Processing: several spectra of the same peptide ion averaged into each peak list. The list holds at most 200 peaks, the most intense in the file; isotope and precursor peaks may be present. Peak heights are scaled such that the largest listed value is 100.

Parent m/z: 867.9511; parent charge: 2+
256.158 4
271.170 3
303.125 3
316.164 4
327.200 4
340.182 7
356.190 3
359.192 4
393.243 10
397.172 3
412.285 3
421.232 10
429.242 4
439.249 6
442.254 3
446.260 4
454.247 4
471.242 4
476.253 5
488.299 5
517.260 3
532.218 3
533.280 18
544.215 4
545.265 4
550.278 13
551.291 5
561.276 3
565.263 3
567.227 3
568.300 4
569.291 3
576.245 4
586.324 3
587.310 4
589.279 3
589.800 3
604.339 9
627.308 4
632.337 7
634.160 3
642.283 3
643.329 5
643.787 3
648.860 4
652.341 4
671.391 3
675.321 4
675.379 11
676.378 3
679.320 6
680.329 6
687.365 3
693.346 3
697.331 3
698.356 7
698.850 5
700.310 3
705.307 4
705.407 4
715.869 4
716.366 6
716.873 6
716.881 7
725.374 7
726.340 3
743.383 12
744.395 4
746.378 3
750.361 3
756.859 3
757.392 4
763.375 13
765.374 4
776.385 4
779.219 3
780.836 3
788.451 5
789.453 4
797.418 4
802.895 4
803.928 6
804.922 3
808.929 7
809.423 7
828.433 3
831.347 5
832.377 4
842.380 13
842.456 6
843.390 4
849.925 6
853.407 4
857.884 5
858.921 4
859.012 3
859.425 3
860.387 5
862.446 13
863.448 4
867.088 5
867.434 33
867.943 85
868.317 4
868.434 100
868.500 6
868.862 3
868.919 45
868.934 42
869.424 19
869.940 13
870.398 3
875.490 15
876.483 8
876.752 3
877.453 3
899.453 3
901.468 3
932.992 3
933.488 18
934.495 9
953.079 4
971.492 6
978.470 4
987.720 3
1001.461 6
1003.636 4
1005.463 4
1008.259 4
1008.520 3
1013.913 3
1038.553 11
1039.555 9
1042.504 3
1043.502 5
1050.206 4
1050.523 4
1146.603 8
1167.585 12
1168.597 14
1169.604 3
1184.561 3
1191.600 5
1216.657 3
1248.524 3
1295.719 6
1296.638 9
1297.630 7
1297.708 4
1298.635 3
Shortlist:
#1 EPLVEEYSIAASLWK: near certain
Modifications: none | Bonds covered: 9 of 14 | Residues the ladder does not order: E1-L3, A11-S12, L13-K15
Fragment assignments:
internal IAA: 256.158
y2-NH3+: 316.164
b3+: 340.182
b4-H2O+: 421.232
y3-NH3+: 429.242
b4+: 439.249
y3+: 446.260
internal LVEE: 471.242
b5-H2O+: 550.278
b5-H2O+ iso1: 551.291
b5+: 568.300
y5-H2O+: 586.324
y5-NH3+: 587.310
y5+: 604.339
y6+: 675.379
y6+ iso1: 676.378
b6-H2O+: 679.320
b6+: 697.331
y12++: 698.356
y12++ iso1: 698.850
y13-NH3++: 746.378
y7+: 788.451
y7+ iso1: 789.453
b7-H2O+: 842.380
b7-H2O+ iso1: 843.390
p-H2O++: 858.921
p-H2O++ iso1: 859.425
b7+: 860.387
p++: 867.943
p++ iso1: 868.434
y8+: 875.490
y8+ iso1: 876.483
y9+: 1038.553
y9+ iso1: 1039.555
b9-H2O+: 1042.504
y10+: 1167.585
y10+ iso1: 1168.597
y10+ iso2: 1169.604
b11-H2O+: 1184.561
y11+: 1296.638
y11+ iso1: 1297.630
y11+ iso2: 1298.635

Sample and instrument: organism=Zea mays. Fragmentation was carried out by CID.